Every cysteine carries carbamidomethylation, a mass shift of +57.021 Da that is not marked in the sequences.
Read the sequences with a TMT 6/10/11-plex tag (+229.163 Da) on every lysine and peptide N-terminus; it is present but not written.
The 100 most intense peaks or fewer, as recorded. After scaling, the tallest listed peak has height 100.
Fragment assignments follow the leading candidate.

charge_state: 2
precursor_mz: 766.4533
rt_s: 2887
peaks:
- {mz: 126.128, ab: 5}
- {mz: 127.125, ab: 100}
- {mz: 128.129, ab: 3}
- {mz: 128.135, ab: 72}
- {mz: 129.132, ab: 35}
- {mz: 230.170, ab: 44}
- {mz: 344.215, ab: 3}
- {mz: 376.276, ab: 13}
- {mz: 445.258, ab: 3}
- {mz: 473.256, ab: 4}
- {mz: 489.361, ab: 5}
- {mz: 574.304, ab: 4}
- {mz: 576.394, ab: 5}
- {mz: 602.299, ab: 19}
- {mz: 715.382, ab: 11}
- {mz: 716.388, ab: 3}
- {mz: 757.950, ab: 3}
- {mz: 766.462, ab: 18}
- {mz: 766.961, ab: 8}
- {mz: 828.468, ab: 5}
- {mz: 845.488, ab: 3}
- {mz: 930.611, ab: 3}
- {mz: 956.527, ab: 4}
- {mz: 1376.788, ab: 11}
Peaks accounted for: 126.128 = tag reporter, 127.125 = tag reporter, 128.129 = tag reporter, 128.135 = tag reporter, 129.132 = tag reporter, 230.170 = tag ion, 344.215 = b1+, 376.276 = y1+, 445.258 = a2+, 473.256 = b2+, 489.361 = y2+, 574.304 = a3+, 576.394 = y3+, 602.299 = b3+, 715.382 = b4+, 716.388 = b4+ isotope, 757.950 = prec-NH3++, 766.462 = prec++, 766.961 = prec++ isotope, 828.468 = b5+, 930.611 = y6+, 956.527 = b6+
Peptide candidates: {"NEEILQSLK": "99%"}
Monoisotopic mass: 1530.9023 Da
Mass error: -6.7 ppm
Share of listed intensity explained: 96%
From protein: Glutathione peroxidase (gpx1a, A0A8M1N370)
Organism: Danio rerio

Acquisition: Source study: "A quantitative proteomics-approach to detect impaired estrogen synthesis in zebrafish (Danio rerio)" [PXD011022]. Sample source (organism): Danio rerio. Sample conditions: material: liver; time: 21 days exposure. The proteins underwent trypsin digestion. The instrument in this experiment was Q Exactive.